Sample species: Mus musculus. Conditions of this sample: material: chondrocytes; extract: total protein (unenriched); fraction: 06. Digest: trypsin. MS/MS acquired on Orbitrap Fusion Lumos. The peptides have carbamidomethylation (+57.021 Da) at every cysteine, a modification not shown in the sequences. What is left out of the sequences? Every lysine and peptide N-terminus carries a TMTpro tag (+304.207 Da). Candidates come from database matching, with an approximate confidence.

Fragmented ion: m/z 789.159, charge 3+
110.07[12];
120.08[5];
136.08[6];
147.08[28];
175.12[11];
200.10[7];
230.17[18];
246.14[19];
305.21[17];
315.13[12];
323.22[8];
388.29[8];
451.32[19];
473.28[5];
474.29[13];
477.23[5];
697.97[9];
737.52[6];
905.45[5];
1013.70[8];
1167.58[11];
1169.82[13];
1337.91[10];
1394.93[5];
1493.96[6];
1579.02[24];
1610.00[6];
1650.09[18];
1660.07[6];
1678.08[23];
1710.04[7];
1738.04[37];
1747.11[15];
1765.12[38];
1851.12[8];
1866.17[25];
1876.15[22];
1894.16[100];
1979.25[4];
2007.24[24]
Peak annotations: 147.08: y1 +Q; 246.14: y2 +V; 737.52: b1 +K; 1169.82: b2 +K; 1337.91: b4 +PA; 1394.93: b5 +G; 697.97: b5++; 1579.02: b7 +PS; 1678.08: b8 +V; 1765.12: b9 +S; 1894.16: b10 +E; 2007.24: b11 +L; 1660.07: b8-H2O; 1747.11: b9-H2O; 1876.15: b10-H2O; 1650.09: a8; 1866.17: a10; 1979.25: a11; 305.21: intact tag
Likeliest peptide: KKPAGPSVSELIVQ
Estimated probability: 99%
Chemical formula: C89[13C]21H188N20[15N]6O29 | Calculated monoisotopic mass: 2364.4562 Da | Bonds covered: 11 of 13 | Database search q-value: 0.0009 | Protein match: Histone H1.1 (H1-1, P43275) | Organism: Mus musculus | Cleavage: one end was not made by the enzyme | Residues whose order the peaks leave open: P3-A4, P6-S7